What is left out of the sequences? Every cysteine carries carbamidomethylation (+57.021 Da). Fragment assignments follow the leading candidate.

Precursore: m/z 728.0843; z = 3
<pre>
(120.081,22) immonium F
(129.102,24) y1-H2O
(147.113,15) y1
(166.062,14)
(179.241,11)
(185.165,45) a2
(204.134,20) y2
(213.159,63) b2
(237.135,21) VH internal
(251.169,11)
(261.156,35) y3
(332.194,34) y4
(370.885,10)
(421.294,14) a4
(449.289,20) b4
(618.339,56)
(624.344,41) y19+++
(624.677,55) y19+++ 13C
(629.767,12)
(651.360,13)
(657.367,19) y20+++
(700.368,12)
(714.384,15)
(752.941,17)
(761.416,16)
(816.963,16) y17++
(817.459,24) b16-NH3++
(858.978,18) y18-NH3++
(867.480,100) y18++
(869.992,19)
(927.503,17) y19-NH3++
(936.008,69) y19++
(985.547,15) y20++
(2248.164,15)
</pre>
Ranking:
1. VLVHTTLIRDGAGLGFSIAGGK 0.90
Modifications: none | Theoretical neutral mass: 2181.2270 Da | Precursor mass error: +1.9 ppm | Bonds covered: 8 of 21 | Source protein: Protein lap4 isoform X1 (LOC113496801, A0A7E5VUW9) | Residues: 895-916 | Neutral mass: 2181.231 Da | Stretches of unproven order: V1-L2, T6-I18

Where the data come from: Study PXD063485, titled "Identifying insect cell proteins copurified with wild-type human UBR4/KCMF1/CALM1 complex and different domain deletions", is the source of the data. The sample originates from Trichoplusia ni. The sample: strain: High Five cells; material: purified recombinant human UBR4/KCMF1/CALM1 complex with copurified insect proteins; extract: HisTrap affinity and size-exclusion purification. Proteolysis was carried out with trypsin. How were the spectra acquired? On Orbitrap Exploris 480, using HCD.